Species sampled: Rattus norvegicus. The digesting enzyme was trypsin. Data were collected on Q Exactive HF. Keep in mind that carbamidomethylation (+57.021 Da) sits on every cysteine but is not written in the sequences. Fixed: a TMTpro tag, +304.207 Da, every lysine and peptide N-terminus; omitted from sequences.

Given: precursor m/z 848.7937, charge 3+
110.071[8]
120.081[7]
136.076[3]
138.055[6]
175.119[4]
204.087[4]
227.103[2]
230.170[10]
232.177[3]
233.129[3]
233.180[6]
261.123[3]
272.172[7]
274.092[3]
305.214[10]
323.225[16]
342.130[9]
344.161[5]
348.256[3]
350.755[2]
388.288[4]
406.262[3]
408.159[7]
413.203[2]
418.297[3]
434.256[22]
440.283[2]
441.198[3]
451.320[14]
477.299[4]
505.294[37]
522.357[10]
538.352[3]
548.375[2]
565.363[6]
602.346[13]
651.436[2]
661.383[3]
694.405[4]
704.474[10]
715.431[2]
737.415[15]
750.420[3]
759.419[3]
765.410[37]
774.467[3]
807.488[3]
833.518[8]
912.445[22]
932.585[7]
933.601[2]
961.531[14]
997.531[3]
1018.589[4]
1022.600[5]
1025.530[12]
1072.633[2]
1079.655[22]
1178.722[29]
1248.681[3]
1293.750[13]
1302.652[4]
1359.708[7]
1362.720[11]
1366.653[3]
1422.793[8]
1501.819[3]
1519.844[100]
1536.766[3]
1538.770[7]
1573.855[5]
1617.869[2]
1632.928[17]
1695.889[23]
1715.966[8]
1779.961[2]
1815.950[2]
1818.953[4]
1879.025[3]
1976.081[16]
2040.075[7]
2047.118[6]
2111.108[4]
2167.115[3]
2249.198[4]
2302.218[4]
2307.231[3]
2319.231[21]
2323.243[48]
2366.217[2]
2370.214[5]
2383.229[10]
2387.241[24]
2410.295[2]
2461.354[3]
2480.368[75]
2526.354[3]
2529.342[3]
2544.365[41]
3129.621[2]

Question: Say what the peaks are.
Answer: y(1) +R (175.12), y(2) +P (272.17), y(3) +K (704.47), y(4) +E (833.52), y(5) +V (932.59), y(6) +F (1079.66), y(7) +V (1178.72), y(8) +D (1293.75), y(9) +E (1422.79), y(10) +P (1519.84), y(11) +L (1632.93), y(12) +M[+15.9949] (1779.96), y(14) +PY (2040.08), y(15) +A (2111.11), b(1) +E (434.26), b(2) +A (505.29), b(3) +P (602.35), b(4) +Y (765.41), b(5) +M[+15.9949] (912.45), b(6) +L (1025.53), b(9) +PED (1366.65), y(12)-CH4SO (1715.97), y(13)-CH4SO (1879.03), y(14)-CH4SO (1976.08), y(15)-CH4SO (2047.12), b(6)-CH4SO (961.53), b(9)-CH4SO (1302.65), a(1) (406.26), a(2) (477.30), a(4) (737.42), a(6) (997.53), prec (2544.37), internal-PE (227.10), internal-PY-CO (233.13), internal-PY (261.12), internal-PED (342.13), internal-PYM[+15.9949] (408.16), internal-PEDV (441.20), Imm-F (120.08), Imm-Y (136.08), intact tag (305.21)

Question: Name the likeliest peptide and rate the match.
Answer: EAPYM[+15.9949]LPEDVFVEKPR
Match confidence: confident

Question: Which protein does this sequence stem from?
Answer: EFR3 homolog B (Efr3b, A0A8I5ZM57), residues 626 to 641 (shared; other genes: 1).

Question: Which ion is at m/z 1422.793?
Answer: For m/z 1422.793, the assignment is y(9): the last 9 residues (EDVFVEKPR), charge 1+.